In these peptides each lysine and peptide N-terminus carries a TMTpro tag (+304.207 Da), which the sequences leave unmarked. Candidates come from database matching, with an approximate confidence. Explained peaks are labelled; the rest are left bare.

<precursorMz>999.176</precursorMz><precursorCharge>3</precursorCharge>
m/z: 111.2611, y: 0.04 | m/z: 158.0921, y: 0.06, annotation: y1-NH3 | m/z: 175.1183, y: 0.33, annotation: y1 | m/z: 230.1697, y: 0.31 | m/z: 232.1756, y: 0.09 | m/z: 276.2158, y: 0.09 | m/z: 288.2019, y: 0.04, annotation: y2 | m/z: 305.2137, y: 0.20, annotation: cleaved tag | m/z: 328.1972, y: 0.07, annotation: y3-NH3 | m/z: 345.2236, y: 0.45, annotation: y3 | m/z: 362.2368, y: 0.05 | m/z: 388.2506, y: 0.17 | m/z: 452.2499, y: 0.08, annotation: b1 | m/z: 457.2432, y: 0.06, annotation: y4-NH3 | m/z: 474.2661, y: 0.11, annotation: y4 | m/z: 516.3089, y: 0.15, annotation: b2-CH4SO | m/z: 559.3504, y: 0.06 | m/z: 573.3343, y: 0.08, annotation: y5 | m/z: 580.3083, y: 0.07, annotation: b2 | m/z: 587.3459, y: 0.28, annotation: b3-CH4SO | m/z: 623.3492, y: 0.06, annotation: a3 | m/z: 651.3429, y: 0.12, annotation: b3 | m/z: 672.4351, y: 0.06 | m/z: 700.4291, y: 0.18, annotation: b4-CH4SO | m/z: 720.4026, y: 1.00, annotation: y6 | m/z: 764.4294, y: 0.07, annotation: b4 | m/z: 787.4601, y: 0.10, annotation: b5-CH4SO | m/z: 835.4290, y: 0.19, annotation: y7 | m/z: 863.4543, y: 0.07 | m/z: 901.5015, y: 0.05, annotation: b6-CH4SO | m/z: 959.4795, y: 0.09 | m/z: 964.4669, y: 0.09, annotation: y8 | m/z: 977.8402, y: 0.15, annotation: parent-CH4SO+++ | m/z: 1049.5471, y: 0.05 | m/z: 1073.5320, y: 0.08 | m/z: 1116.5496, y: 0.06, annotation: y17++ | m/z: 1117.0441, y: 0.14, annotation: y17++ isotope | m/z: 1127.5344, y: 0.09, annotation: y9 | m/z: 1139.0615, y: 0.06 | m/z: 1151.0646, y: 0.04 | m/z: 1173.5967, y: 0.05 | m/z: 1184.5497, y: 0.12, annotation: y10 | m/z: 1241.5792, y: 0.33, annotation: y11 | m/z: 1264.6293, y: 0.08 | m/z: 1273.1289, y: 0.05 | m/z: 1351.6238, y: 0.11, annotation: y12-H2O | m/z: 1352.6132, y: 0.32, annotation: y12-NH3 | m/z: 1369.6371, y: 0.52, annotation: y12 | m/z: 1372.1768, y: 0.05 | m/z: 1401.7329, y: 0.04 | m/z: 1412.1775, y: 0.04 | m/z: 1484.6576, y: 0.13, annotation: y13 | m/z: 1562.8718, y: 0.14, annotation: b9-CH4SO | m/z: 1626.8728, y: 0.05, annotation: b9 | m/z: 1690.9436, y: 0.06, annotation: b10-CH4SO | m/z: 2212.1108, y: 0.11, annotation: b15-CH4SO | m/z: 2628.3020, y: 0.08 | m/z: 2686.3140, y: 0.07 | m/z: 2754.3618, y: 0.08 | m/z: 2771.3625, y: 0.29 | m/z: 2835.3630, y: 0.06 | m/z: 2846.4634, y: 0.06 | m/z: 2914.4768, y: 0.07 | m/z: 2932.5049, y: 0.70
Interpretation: M(ox)QAISNNKDQGGYEDFVEGLR
How sure: confident, 99%
Modified residues: oxidation on M1
Molecular formula: C116[13C]14H205N31[15N]4O43S
Backbone bonds with an ion: 17 of 20
Taxon: Mus musculus
Measured neutral mass: 2994.506 Da
Order not fixed by the main ion series: S5-K8

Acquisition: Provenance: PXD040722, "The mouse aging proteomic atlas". The sample was obtained from Mus musculus. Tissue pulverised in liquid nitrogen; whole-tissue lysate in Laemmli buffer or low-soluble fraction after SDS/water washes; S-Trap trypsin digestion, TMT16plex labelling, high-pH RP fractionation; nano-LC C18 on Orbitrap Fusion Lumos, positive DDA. Sample conditions: strain: C57BL/6J; genotype: wild type; mixed in run: ages 6, 15, 24 and 30 months. The peptides result from digestion with trypsin. These spectra were measured on Orbitrap Fusion Lumos.